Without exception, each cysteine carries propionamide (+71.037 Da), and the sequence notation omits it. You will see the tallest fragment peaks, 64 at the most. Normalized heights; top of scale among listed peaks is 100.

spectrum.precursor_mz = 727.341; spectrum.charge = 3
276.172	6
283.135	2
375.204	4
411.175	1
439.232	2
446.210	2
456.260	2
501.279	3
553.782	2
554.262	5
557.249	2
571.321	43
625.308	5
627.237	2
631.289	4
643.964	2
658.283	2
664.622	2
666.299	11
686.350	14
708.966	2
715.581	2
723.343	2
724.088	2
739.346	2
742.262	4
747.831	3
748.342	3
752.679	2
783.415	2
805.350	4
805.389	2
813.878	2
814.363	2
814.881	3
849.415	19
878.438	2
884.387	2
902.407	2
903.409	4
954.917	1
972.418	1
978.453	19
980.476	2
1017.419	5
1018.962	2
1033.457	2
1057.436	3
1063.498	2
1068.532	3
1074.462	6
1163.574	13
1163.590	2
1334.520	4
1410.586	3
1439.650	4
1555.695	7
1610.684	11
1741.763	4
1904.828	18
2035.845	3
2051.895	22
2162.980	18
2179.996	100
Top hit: KFYDANYDGKEYDPVEAR, probability 0.99
Monoisotopic mass: 2178.9858 Da | Backbone bonds with an ion: 14 of 17 | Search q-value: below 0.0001 | Species: Homo sapiens | Observed mass: 2179.001 Da | Order taken from the database: P14-V15, E16-R18
Identified fragments: {"276.172": "b2", "375.204": "y3", "439.232": "b3", "456.260": "y4-H2O", "553.782": "y9(2+)", "554.262": "b4", "571.321": "y5", "625.308": "b5", "631.289": "y11-NH3(2+)", "666.299": "b11(2+)", "686.350": "y6", "739.346": "b6", "747.831": "b12(2+)", "805.350": "b13(2+)", "813.878": "y14(2+)", "849.415": "y7", "884.387": "b7-H2O", "902.407": "b7", "903.409": "b15(2+)", "978.453": "y8", "1017.419": "b8", "1057.436": "b9-NH3", "1074.462": "b9", "1163.574": "y10", "1555.695": "y13", "1741.763": "y15", "1904.828": "y16", "2051.895": "y17", "2179.996": "precursor"}

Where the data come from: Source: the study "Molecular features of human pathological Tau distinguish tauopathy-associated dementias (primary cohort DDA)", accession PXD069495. Sample species: Homo sapiens. Experimental condition: material: cerebral cortex; clinical group: Alzheimer disease; extract: sarkosyl-insoluble fraction. Digestion was done with trypsin. For these measurements the instrument was timsTOF Pro.